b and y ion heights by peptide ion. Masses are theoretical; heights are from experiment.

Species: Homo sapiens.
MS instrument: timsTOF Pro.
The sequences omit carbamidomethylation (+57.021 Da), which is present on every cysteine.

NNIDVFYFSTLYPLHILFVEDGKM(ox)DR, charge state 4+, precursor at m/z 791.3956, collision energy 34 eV
ion 342.177: 637 <b3>
ion 457.204: 767 <b4>
ion 556.273: 437 <b5>
ion 669.840: 589 <y11²⁺>
ion 703.341: 751 <b6>
ion 737.325: 529 <y6>
ion 738.369: 297 <y12²⁺>
ion 843.438: 999 <y14²⁺>
ion 866.367: 211 <y7>
ion 924.969: 416 <y15²⁺>
ion 981.511: 680 <y16²⁺>
ion 1075.551: 410 <y18²⁺>
ion 1112.504: 265 <y9>
ion 1149.085: 313 <y19²⁺>
ion 1304.151: 362 <y21²⁺>

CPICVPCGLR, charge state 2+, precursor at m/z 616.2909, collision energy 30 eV
ion 258.091: 590 <b2>
ion 345.224: 811 <y3>
ion 371.175: 475 <b3>
ion 505.255: 377 <y4>
ion 531.205: 802 <b4>
ion 602.308: 418 <y5>
ion 630.274: 876 <b5>
ion 701.376: 999 <y6>
ion 861.407: 901 <y7>
ion 974.491: 74 <y8>
ion 1071.544: 442 <y9>

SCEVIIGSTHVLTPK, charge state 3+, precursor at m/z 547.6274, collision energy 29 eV
ion 248.070: 439 <b2>
ion 345.213: 678 <y3>
ion 347.716: 770 <y6²⁺>
ion 377.113: 775 <b3>
ion 526.809: 999 <y10²⁺>
ion 557.366: 327 <y5>
ion 589.265: 317 <b5>
ion 632.885: 263 <y12²⁺>
ion 694.425: 224 <y6>
ion 697.406: 278 <y13²⁺>
ion 882.504: 331 <y8>
ion 939.526: 117 <y9>
ion 1052.610: 268 <y10>

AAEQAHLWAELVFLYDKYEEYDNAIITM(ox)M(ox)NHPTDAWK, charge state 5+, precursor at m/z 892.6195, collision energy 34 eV
ion 404.229: 369 <y3>
ion 554.265: 670 <b10²⁺>
ion 610.807: 872 <b11²⁺>
ion 631.768: 577 <y10²⁺>
ion 660.341: 516 <b12²⁺>
ion 682.292: 362 <y11²⁺>
ion 717.357: 396 <y6>
ion 721.363: 550 <b7>
ion 733.875: 999 <b13²⁺>
ion 738.834: 154 <y12²⁺>
ion 795.376: 670 <y13²⁺>
ion 830.895: 429 <y14²⁺>
ion 887.916: 630 <y15²⁺>
ion 907.442: 80 <b8>
ion 1026.961: 382 <y17²⁺>
ion 1107.522: 362 <b10>
ion 1204.084: 449 <b20²⁺>
ion 1220.606: 483 <b11>
ion 1319.674: 309 <b12>
ion 1343.129: 369 <b22²⁺>

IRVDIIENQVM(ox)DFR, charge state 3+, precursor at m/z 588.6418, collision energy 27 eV
ion 437.214: 557 <y3>
ion 477.274: 443 <b8²⁺>
ion 484.288: 752 <b4>
ion 541.304: 443 <b9²⁺>
ion 584.250: 879 <y4>
ion 597.372: 948 <b5>
ion 683.318: 999 <y5>
ion 710.456: 424 <b6>
ion 811.377: 411 <y6>
ion 839.499: 923 <b7>
ion 925.420: 576 <y7>
ion 953.541: 525 <b8>
ion 1054.462: 538 <y8>

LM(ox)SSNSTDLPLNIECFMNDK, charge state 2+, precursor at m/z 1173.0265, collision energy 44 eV
ion 261.127: 999 <b2>
ion 549.234: 836 <b5>
ion 737.313: 790 <b7>
ion 814.322: 527 <y6>
ion 852.340: 454 <b8>
ion 943.365: 772 <y7>
ion 965.424: 536 <b9>
ion 1170.492: 527 <y9>
ion 1175.561: 427 <b11>
ion 1380.629: 500 <y11>

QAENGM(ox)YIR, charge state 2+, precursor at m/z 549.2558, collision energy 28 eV
ion 451.266: 956 <y3>
ion 500.210: 999 <b5>
ion 598.302: 589 <y4>
ion 655.323: 572 <y5>
ion 769.366: 384 <y6>
ion 898.409: 751 <y7>
ion 969.446: 265 <y8>

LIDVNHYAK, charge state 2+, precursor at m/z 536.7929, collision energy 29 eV
ion 218.150: 317 <y2>
ion 227.175: 600 <b2>
ion 342.202: 513 <b3>
ion 381.213: 622 <y3>
ion 441.271: 431 <b4>
ion 518.272: 333 <y4>
ion 632.315: 770 <y5>
ion 692.373: 360 <b6>
ion 731.383: 770 <y6>
ion 846.410: 999 <y7>
ion 855.436: 508 <b7>
ion 926.473: 284 <b8>
ion 959.495: 792 <y8>

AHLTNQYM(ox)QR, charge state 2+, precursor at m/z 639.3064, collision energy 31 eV
ion 322.187: 907 <b3>
ion 423.235: 522 <b4>
ion 613.276: 968 <y4>
ion 665.337: 315 <b6>
ion 741.335: 999 <y5>
ion 828.400: 330 <b7>
ion 855.378: 284 <y6>
ion 956.425: 438 <y7>
ion 1069.510: 269 <y8>

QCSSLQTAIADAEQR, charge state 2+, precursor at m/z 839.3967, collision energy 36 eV
ion 303.178: 40 <y2>
ion 432.220: 379 <y3>
ion 463.161: 526 <b4>
ion 503.257: 919 <y4>
ion 576.245: 562 <b5>
ion 618.284: 424 <y5>
ion 689.321: 539 <y6>
ion 704.303: 214 <b6>
ion 802.405: 531 <y7>
ion 805.351: 214 <b7>
ion 873.442: 455 <y8>
ion 974.490: 999 <y9>
ion 989.472: 120 <b9>
ion 1102.549: 379 <y10>